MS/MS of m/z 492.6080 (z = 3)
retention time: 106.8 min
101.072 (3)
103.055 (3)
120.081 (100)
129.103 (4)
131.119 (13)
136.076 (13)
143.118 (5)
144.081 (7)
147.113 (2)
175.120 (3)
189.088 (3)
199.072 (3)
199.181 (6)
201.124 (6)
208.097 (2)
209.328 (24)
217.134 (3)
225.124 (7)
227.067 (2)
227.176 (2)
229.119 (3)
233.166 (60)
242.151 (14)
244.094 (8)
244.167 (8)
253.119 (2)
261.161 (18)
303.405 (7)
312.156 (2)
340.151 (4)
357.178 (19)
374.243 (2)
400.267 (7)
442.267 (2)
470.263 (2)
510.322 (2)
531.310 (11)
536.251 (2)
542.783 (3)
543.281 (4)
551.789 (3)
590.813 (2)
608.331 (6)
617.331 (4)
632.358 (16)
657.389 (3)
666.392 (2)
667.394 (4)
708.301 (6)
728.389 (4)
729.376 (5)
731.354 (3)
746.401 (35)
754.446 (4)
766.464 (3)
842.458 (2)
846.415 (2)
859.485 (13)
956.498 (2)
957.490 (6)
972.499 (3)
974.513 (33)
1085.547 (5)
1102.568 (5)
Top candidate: FLLQDINTMRPK
Confidence: firm
Modifications: none; Chemical formula: C66H110N18O18S; Theoretical neutral mass: 1474.7966 Da; Bonds covered: 10 of 11; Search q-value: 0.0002; Source protein: Large ribosomal subunit protein uL1m (mRpL1, Q9VHT5); Residues: 283-294; Taxon: Drosophila melanogaster; Neutral mass: 1474.802 Da
Fragment assignments:
147.113	y1
244.167	y2
400.267	y3
531.310	y4
632.358	y5
746.401	y6
859.485	y7
974.513	y8
1102.568	y9
551.789	y9(2+)
608.331	y10(2+)
261.161	b2
374.243	b3
617.331	b5
129.103	y1-18
728.389	y6-18
729.376	y6-17
842.458	y7-17
956.498	y8-18
957.490	y8-17
1085.547	y9-17
542.783	y9-18(2+)
543.281	y9-17(2+)
233.166	a2
199.181	int LL-28
201.124	int DI-28
227.176	int LL
229.119	int DI
242.151	int LQ
244.094	int QD
357.178	int LQD
470.263	int LLQD
101.072	imm. Q
120.081	imm. F

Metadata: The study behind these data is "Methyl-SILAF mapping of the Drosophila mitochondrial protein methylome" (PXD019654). The sample was prepared from Drosophila melanogaster. Peptides were produced with trypsin as the protease. Fragment ions were generated by HCD.